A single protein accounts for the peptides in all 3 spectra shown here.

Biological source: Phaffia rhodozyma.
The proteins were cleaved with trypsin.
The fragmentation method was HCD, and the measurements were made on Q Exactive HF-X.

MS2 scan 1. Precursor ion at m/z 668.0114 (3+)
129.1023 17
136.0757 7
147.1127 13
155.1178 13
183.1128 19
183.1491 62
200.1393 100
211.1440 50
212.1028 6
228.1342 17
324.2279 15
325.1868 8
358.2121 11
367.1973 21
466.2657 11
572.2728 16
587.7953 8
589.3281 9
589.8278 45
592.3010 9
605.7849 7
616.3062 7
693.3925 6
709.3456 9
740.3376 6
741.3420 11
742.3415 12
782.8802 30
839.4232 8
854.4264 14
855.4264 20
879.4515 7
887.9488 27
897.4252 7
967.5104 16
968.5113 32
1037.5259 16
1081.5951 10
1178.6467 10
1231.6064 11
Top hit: NLPIFWGHGTADQVVGYK - very high
Interpreted peaks: 129.1023 = y1-H2O | 136.0757 = imm Y | 147.1127 = y1 | 183.1491 = internal LP-CO | 200.1393 = a2 | 211.1440 = internal LP | 228.1342 = b2 | 324.2279 = internal LPI | 325.1868 = b3 | 358.2121 = internal PIF | 367.1973 = y3 | 466.2657 = y4 | 587.7953 = y11^2 | 592.3010 = y16^3 | 616.3062 = y12^2 | 693.3925 = y6 | 709.3456 = y13^2 | 782.8802 = y14^2 | 839.4232 = y15^2 | 879.4515 = y8 | 887.9488 = y16^2 | 1037.5259 = y10 | 1231.6064 = y12

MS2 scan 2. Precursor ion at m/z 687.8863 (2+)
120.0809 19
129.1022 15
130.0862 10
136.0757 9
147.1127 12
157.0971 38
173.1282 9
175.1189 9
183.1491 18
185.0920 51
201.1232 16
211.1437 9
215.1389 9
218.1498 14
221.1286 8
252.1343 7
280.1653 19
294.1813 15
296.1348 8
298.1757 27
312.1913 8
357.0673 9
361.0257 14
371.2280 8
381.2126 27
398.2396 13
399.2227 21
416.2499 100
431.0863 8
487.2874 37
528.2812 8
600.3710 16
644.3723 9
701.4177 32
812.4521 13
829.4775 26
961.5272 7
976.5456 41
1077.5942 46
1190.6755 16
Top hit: SPLTFQTLAPTAK - very high
Interpreted peaks: 120.0809 = imm F | 129.1022 = y1-H2O | 130.0862 = y1-NH3 | 147.1127 = y1 | 157.0971 = a2 | 183.1491 = internal PL-CO | 185.0920 = b2 | 201.1232 = y2-NH3 | 211.1437 = internal PL | 215.1389 = internal LT | 218.1498 = y2 | 280.1653 = b3-H2O | 294.1813 = internal PLT-H2O | 298.1757 = b3 | 312.1913 = internal PLT | 371.2280 = a4 | 381.2126 = b4-H2O | 398.2396 = y4-H2O | 399.2227 = b4 | 416.2499 = y4 | 487.2874 = y5 | 528.2812 = b5-H2O | 600.3710 = y6 | 644.3723 = y12^2 | 701.4177 = y7 | 812.4521 = y8-NH3 | 829.4775 = y8 | 976.5456 = y9 | 1077.5942 = y10 | 1190.6755 = y11

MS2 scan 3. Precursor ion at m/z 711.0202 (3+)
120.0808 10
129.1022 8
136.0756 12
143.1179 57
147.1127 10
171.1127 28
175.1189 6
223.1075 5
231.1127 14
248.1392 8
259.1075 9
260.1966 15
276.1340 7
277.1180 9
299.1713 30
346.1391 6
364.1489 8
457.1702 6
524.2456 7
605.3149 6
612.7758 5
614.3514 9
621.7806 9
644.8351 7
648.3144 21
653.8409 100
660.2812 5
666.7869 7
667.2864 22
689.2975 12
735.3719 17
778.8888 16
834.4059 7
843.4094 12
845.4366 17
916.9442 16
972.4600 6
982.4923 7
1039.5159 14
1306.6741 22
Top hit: GIQFESYPGLGHGSSPQELK - very high
Interpreted peaks: 120.0808 = imm F | 129.1022 = y1-H2O | 136.0756 = imm Y | 143.1179 = a2 | 147.1127 = y1 | 171.1127 = b2 | 248.1392 = internal QF-CO | 259.1075 = internal FE-H2O | 260.1966 = y2 | 276.1340 = internal QF | 277.1180 = internal FE | 299.1713 = b3 | 346.1391 = internal FES-H2O | 364.1489 = internal FES | 605.3149 = y12^2 | 614.3514 = y5 | 644.8351 = y13-H2O^2 | 653.8409 = y13^2 | 735.3719 = y14^2 | 778.8888 = y15^2 | 834.4059 = y16-H2O^2 | 843.4094 = y16^2 | 845.4366 = y8 | 916.9442 = y17^2 | 972.4600 = y18-NH3^2 | 982.4923 = y9 | 1039.5159 = y10 | 1306.6741 = y13

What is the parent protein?
Acyl-protein thioesterase 1 (A0A0F7SFF5).

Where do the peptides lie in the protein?
SPLTFQTLAPTAK (2-14), NLPIFWGHGTADQVVGYK (170-187), GIQFESYPGLGHGSSPQELK (212-231).

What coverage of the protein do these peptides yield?
51 of 244 residues (21%).